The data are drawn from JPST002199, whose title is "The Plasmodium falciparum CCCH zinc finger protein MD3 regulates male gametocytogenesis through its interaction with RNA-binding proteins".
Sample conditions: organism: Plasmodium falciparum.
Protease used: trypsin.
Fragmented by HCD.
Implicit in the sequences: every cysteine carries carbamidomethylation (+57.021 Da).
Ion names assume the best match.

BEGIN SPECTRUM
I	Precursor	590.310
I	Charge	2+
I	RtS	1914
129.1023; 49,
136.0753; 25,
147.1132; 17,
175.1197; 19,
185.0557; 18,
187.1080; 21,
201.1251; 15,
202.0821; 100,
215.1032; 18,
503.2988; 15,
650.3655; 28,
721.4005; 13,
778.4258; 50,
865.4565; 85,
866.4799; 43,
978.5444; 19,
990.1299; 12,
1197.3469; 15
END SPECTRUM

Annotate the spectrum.
175.1197 (y(1)) | 185.0557 (b(2)-NH3) | 201.1251 (LS internal) | 202.0821 (b(2)) | 503.2988 (y(5)) | 650.3655 (y(6)) | 721.4005 (y(7)) | 778.4258 (y(8)) | 865.4565 (y(9)) | 978.5444 (y(10))

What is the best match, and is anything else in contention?
SNLSGAFASLGR (confidence 0.99)

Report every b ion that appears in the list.
b2.